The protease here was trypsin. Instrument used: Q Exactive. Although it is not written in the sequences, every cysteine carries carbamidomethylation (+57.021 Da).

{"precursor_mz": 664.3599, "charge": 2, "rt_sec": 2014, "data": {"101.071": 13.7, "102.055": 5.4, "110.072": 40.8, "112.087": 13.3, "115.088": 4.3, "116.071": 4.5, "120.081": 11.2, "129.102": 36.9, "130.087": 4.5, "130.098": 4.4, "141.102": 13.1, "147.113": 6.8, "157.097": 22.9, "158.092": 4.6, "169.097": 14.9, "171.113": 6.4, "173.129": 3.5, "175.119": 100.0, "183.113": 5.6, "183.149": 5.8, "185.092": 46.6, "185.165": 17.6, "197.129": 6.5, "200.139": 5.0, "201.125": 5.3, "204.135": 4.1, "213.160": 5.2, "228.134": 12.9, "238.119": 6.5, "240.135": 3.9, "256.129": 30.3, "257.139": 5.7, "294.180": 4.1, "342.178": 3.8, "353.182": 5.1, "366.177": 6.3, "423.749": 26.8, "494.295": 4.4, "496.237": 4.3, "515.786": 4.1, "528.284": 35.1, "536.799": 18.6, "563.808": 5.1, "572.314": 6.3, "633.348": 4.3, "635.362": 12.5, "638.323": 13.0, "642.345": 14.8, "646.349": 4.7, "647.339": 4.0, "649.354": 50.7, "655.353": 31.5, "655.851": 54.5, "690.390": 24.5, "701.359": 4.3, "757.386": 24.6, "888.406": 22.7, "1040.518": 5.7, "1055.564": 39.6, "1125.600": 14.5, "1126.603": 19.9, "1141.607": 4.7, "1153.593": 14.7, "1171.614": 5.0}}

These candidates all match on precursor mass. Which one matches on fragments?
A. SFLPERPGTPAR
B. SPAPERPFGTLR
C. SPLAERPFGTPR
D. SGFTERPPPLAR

SPAPERPFGTLR, candidate B. b and y ions with a match: 2 for A, 11 for B, 4 for C and 2 for D.

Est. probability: 99%
Explained peaks:
* 102.055 = E immonium
* 112.087 = R-NH3 immonium
* 120.081 = F immonium
* 141.102 = internal PA-CO
* 157.097 = a2
* 158.092 = y1-NH3
* 169.097 = internal PA
* 175.119 = y1
* 185.092 = b2
* 228.134 = a3
* 238.119 = b3-H2O
* 256.129 = b3
* 353.182 = b4
* 423.749 = y7²⁺
* 528.284 = y9-NH3²⁺
* 536.799 = y9²⁺
* 563.808 = y10-NH3²⁺
* 572.314 = y10²⁺
* 638.323 = b6
* 655.353 = prec-H2O²⁺
* 655.851 = prec-NH3²⁺
* 690.390 = y6
* 1040.518 = b10
* 1055.564 = y9-NH3
* 1125.600 = y10-H2O
* 1126.603 = y10-NH3
* 1153.593 = b11